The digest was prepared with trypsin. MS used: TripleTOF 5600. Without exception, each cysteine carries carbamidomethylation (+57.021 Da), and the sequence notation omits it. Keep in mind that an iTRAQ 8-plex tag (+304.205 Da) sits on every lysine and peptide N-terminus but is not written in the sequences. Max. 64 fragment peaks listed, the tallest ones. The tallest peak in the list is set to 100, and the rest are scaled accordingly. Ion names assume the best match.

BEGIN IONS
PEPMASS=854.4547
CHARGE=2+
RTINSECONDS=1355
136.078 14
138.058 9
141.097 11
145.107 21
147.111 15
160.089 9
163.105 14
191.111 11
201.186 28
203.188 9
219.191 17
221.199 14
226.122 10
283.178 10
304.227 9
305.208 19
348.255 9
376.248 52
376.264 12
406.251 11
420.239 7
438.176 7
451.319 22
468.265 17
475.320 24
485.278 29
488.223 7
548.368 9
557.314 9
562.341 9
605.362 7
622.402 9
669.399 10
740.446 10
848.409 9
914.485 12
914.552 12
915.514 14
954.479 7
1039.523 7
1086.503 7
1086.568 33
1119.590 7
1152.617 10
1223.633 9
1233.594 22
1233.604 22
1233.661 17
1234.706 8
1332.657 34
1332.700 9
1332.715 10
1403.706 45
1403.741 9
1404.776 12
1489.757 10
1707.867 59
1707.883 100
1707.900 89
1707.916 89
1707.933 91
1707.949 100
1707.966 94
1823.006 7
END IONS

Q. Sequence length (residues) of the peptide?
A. It contains 15 residues.

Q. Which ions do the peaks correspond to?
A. 348.255 [a1]; 376.248 [b1]; 468.265 [y5-NH3]; 475.320 [b2]; 485.278 [y5]; 669.399 [y7]; 740.446 [y8]; 1039.523 [b8]; 1086.568 [y12]; 1152.617 [b9]; 1223.633 [b10]; 1233.604 [y13]; 1332.700 [y14]; 1707.933 [p]

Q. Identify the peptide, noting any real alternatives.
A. AVFGDSSALAPGGVR
Confidence: very strong

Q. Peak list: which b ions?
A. b1, b2, b8, b9 and b10.

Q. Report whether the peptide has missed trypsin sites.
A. Missed cleavages: none.